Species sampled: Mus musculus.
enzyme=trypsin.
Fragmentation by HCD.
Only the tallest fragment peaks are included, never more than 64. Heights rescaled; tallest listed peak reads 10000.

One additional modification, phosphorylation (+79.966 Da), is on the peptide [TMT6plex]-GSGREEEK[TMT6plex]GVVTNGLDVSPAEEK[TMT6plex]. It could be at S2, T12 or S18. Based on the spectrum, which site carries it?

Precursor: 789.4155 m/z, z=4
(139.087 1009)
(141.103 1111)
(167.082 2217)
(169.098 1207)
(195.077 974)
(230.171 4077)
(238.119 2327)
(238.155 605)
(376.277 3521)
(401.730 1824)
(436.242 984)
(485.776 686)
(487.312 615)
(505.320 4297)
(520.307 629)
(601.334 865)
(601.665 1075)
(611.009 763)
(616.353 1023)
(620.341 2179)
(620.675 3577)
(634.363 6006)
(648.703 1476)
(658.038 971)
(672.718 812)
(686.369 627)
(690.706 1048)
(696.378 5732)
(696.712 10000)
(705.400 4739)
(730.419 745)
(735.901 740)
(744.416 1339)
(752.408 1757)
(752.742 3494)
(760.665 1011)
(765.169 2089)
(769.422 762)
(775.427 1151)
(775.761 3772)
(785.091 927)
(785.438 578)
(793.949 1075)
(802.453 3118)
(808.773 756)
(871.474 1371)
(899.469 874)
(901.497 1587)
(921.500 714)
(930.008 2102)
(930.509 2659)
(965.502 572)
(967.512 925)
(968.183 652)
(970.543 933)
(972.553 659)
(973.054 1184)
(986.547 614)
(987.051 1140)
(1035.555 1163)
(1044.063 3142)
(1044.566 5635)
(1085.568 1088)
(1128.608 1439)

Localization to S18 is in line with b14+++ at 620.341, b16+++ at 696.378 and b16++ at 1044.063; localization to T12 is not. A modification at S18 accounts for b14+++ at 620.341, b16+++ at 696.378 and b16++ at 1044.063, whereas one at S2 does not. The residue carrying it is S18: [TMT6plex]-GSGREEEK[TMT6plex]GVVTNGLDVS[Phospho]PAEEK[TMT6plex].

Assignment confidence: confident, 99%
Fragment annotation: 141.103 -> internal-PA-CO, 169.098 -> internal-PA, 230.171 -> intact tag, 376.277 -> y1, 401.730 -> y5++, 436.242 -> y6-H3PO4++, 485.776 -> y7-H3PO4++, 487.312 -> y2-H2O, 505.320 -> y2, 601.334 -> b13+++, 601.665 -> b13+++ 13C, 616.353 -> y3-H2O, 620.341 -> b14+++, 620.675 -> b14+++ 13C, 634.363 -> y3, 658.038 -> b15+++, 686.369 -> b9-NH3++, 696.378 -> b16+++, 696.712 -> b16+++ 13C, 705.400 -> y4, 735.901 -> b10-NH3++, 744.416 -> b10++, 793.949 -> b11++, 802.453 -> y5, 871.474 -> y6-H3PO4, 901.497 -> b13++, 921.500 -> b14-NH3++, 930.008 -> b14++, 930.509 -> b14++ 13C, 970.543 -> y7-H3PO4, 986.547 -> b15++, 987.051 -> b15++ 13C, 1035.555 -> b16-NH3++, 1044.063 -> b16++, 1044.566 -> b16++ 13C, 1085.568 -> y8-H3PO4